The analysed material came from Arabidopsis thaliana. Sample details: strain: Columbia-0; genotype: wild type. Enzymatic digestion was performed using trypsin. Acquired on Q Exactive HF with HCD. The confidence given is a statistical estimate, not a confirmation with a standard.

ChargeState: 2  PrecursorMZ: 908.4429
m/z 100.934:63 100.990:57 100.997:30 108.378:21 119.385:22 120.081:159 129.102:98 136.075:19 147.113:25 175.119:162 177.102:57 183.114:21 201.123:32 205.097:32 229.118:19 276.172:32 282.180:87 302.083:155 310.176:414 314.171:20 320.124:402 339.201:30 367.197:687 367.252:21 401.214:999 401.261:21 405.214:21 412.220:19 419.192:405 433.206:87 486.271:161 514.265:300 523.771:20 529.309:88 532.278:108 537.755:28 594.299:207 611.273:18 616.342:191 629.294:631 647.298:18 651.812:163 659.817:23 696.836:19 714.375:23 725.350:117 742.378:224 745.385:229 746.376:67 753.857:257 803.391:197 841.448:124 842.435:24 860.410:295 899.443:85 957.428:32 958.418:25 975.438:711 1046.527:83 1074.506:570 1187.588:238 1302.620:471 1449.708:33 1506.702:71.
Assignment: [Gln->pyro-Glu]-QVVGFDLVDDESKPER
Est. probability: 99%
Modifications: cyclisation to pyroglutamate on the N-terminus; Formula: C79H122N20O29; Monoisotopic mass: 1814.8687 Da; Explained intensity: 89%; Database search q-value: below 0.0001; Protein: AMP deaminase (AMPD, O80452); Neutral mass: 1814.871 Da; Order not fixed by the main ion series: Q1-V2, P14-E15
Assigned peaks:
m/z 100.934:63[unknown] 100.990:57[unknown] 100.997:30[unknown] 108.378:21[unknown] 119.385:22[unknown] 120.081:159[imm(F)] 129.102:98[unknown] 136.075:19[unknown] 147.113:25[unknown] 175.119:162[y1+] 177.102:57[internal GF-CO] 183.114:21[a2+] 201.123:32[internal DL-CO] 205.097:32[internal GF] 229.118:19[internal DL] 276.172:32[unknown] 282.180:87[a3+] 302.083:155[unknown] 310.176:414[b3+] 314.171:20[unknown] 320.124:402[internal GFD] 339.201:30[a4+] 367.197:687[b4+] 367.252:21[unknown] 401.214:999[y3+] 401.261:21[unknown] 405.214:21[unknown] 412.220:19[unknown] 419.192:405[internal VGFD] 433.206:87[internal GFDL] 486.271:161[a5+] 514.265:300[b5+] 523.771:20[unknown] 529.309:88[y4+] 532.278:108[unknown] 537.755:28[y9++] 594.299:207[y10++] 611.273:18[unknown] 616.342:191[y5+] 629.294:631[b6+] 647.298:18[unknown] 651.812:163[y11++] 659.817:23[unknown] 696.836:19[unknown] 714.375:23[unknown] 725.350:117[y12++] 742.378:224[b7+] 745.385:229[y6+] 746.376:67[unknown] 753.857:257[y13++] 803.391:197[y14++] 841.448:124[b8+] 842.435:24[unknown] 860.410:295[y7+] 899.443:85[parent-H2O++] 957.428:32[y8-H2O+] 958.418:25[y8-NH3+] 975.438:711[y8+] 1046.527:83[unknown] 1074.506:570[y9+] 1187.588:238[y10+] 1302.620:471[y11+] 1449.708:33[unknown] 1506.702:71[y13+].